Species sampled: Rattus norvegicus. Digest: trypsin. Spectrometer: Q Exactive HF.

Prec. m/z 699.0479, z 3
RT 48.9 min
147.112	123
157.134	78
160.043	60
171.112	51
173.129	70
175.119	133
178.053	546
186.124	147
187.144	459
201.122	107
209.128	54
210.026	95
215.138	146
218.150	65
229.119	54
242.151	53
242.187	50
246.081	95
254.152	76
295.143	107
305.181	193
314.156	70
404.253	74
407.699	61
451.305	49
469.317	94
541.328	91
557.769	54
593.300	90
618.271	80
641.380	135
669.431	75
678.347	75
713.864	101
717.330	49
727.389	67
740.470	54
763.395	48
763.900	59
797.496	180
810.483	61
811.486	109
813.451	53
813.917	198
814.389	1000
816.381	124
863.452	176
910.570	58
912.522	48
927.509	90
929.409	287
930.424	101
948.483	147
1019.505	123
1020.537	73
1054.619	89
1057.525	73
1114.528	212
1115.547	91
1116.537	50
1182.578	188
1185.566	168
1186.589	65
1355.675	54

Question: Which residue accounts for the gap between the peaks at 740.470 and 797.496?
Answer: The spacing of 57.026 matches glycine (G), whose residue mass is 57.021.

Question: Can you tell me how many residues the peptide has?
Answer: Its length is 20 residues.

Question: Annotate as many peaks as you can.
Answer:
175.12 y1 +R
618.27 y4 +QC[Nethylmaleimide]S
717.33 y5 +V
814.39 y6 +P
407.70 y6 2+
929.41 y7 +D
1057.53 y8 +K
1114.53 y9 +G
557.77 y9 2+
1185.57 y10 +A
1355.68 y12 +GL
678.35 y12 2+
713.86 y13 2+ +A
763.40 y14 2+ +V
813.92 y15 2+ +T
863.45 y16 2+ +V
927.51 y17 2+ +K
242.15 b3 +AGI
469.32 b5 +KV
669.43 b7 +TV
740.47 b8 +A
797.50 b9 +G
910.57 b10 +L
641.38 b14 2+
451.31 b5-H2O
171.11 internal GI
173.13 internal VT-CO
186.12 internal GK
201.12 internal VT
242.19 internal IK
763.90 y14 2+ M+1

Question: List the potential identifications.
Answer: AGIKVTVAGLAGKDPVQC[Nethylmaleimide]SR, secure, 99%

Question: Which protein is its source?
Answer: Parkinson disease protein 7 homolog (Park7, O88767), residues 29 to 48.

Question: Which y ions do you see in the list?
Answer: y1, y4, y5, y6, y7, y8, y9, y10, y12, y13, y14, y15, y16 and y17.